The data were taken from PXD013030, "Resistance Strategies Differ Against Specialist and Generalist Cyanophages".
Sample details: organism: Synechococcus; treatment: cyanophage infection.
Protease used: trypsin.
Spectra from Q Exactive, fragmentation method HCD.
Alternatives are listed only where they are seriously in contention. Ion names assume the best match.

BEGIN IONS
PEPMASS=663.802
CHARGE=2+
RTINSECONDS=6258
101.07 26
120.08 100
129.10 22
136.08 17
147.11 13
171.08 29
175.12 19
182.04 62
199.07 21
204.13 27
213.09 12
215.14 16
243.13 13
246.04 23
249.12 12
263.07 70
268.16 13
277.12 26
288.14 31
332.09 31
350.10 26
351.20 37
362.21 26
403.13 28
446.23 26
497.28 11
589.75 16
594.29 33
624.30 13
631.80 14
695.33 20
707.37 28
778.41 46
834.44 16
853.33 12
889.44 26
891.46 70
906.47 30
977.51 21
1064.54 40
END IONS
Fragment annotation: 101.07 [immonium Q], 120.08 [immonium F], 199.07 [b2-CH4SO], 204.13 [y1], 249.12 [int(EF-CO)], 263.07 [b2], 277.12 [int(EF)], 332.09 [b3-H2O], 350.10 [b3], 351.20 [y2], 403.13 [b4-H2O], 594.29 [y4], 707.37 [y5], 778.41 [y6], 889.44 [y7-NH3], 906.47 [y7], 977.51 [y8], 1064.54 [y9]
Ranked matches: {"DM[Oxidation]SAQALNEFK[Carbamidomethyl]": 0.30, "DM[Oxidation]SAQALNE[Carbamidomethyl]FK": 0.25}
The peaks do not settle the modification site.